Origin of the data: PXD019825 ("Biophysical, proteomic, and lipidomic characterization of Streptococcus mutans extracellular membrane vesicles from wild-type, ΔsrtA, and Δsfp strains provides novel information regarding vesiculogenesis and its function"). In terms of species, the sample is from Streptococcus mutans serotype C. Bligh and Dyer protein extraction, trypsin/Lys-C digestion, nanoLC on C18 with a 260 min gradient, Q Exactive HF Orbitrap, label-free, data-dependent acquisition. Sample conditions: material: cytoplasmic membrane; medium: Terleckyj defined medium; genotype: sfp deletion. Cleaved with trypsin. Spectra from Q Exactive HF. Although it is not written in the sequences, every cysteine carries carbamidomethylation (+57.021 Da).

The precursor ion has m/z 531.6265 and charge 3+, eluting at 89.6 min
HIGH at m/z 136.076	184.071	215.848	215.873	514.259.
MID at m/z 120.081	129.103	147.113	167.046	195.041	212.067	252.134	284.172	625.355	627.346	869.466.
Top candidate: NNPTALIELLTEHK (90%)
Calculated mass: 1591.8570 Da
Error: +0.4 ppm
Bonds covered: 5 of 13
Protein: Site-specific DNA-methyltransferase (adenine-specific) (dam, Q8DVI4)
Protein positions: 77-90
Organism: Streptococcus mutans
Measured neutral mass: 1591.858 Da
Residues whose order the peaks leave open: N1-I7, E8-L9, T11-E12
Identified fragments:
- 147.113: y1
- 284.172: y2
- 514.259: y4
- 627.346: y5
- 869.466: y7
- 129.103: y1-H2O
- 625.355: y11-H2O++
- 212.067: b2-NH3